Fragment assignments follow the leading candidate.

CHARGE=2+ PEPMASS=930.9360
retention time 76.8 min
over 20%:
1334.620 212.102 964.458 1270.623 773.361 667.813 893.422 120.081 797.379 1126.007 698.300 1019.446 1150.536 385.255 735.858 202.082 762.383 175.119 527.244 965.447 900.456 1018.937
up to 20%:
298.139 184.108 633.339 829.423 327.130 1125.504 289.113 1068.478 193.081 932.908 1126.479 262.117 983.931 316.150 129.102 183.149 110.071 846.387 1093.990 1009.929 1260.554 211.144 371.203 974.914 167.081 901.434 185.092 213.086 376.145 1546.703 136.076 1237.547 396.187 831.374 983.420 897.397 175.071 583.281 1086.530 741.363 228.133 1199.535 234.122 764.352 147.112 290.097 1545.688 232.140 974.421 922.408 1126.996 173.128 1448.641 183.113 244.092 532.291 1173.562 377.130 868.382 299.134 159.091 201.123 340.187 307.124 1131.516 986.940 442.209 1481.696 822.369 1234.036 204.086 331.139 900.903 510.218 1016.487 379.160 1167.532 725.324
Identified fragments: 159.091 W immonium | 173.128 a2 | 175.119 y1 | 183.113 b2-H2O | 201.123 b2 | 298.139 b3-H2O | 299.134 int. NPS | 316.150 b3 | 327.130 int. DPN | 385.255 y3 | 396.187 int. PNPS | 442.209 int. PSWA | 510.218 b5-NH3 | 527.244 b5 | 532.291 y4 | 633.339 y5 | 667.813 y11++ | 741.363 y13-CH4SO++ | 762.383 y6 | 764.352 y13-H2O++ | 773.361 y13++ | 829.423 y7-CH4SO | 893.422 y7 | 900.456 y8-CH4SO | 964.458 y8 | 1150.536 y9 | 1173.562 y10-CH4SO | 1270.623 y11-CH4SO | 1334.620 y11
First choice: VTDPNPSWAMETM(+15.99)PLR - firm
Modified residues: oxidation on M13; Chemical formula: C80H125N21O26S2; Theoretical neutral mass: 1859.8546 Da; Precursor mass error: +1.5 ppm; Protein: Galactose oxidase-like Early set domain-containing protein (AXG93_4804s1150, A0A176VMA7); Location: 323-338; Species: Marchantia polymorpha; Observed mass: 1859.857 Da; Stretches of unproven order: V1-T2, P4-N5, P6-S7, P14-L15

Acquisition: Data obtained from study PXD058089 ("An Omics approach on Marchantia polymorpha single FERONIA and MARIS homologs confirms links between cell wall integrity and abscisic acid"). The sample comes from Marchantia polymorpha. Conditions of this sample: run type: fraction series; material: thallus with rhizoids; pooled conditions: Tak-1, Tak-2, Mpfer-1, Mpmri-1; extract: strong cation exchange fractionation; fraction: SCX fraction 5. The peptides come from proteins digested with trypsin. Measured on Q Exactive Plus (HCD).